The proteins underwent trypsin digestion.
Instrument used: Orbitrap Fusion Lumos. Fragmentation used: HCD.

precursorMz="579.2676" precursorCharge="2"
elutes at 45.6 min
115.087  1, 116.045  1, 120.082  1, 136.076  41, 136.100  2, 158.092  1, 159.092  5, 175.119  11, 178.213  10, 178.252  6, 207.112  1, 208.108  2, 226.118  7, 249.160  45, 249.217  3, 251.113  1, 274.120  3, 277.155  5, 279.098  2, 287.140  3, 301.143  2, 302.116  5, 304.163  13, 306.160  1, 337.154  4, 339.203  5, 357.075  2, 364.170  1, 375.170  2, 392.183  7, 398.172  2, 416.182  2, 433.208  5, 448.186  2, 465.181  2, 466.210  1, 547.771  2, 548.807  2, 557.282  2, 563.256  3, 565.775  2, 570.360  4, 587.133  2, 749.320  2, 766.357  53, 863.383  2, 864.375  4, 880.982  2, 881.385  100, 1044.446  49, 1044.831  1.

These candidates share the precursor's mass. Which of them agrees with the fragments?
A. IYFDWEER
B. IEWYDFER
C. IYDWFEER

Candidate C. Compare the matched b and y ions: 6 for A, 3 for B and 8 for C.

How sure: 0.99
Ion assignments:
* 881.39 = y6
* 766.36 = y5
* 1044.45 = y7
* 249.16 = a2
* 136.08 = Imm-Y
* 304.16 = y2
* 175.12 = y1
* 392.18 = b3
* 159.09 = Imm-W
* 277.16 = b2
* 433.21 = y3
* 302.12 = DW internal
* 274.12 = DW-28 internal
* 563.26 = y4-17
* 287.14 = y2-17
* 863.38 = y6-18
* 279.10 = YD internal
* 749.32 = y5-17
* 375.17 = y5-17^2
* 465.18 = YDW internal
* 416.18 = y3-17
* 120.08 = Imm-F
* 158.09 = y1-17